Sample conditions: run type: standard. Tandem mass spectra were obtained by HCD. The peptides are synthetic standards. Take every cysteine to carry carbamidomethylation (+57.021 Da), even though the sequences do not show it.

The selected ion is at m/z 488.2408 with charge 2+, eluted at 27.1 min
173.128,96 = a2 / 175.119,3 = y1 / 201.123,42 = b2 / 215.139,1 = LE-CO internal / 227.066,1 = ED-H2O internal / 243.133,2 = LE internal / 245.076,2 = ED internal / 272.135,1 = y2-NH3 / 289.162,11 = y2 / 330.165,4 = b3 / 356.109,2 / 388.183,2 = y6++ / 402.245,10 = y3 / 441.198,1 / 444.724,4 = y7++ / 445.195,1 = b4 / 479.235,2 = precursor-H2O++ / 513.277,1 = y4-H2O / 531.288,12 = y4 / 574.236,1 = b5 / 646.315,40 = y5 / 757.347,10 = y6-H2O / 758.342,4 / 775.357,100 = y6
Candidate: SLEDEINR (confidence 0.99)
Formula: C39H66N12O17 | Theoretical neutral mass: 974.4669 Da | Neutral mass: 974.467 Da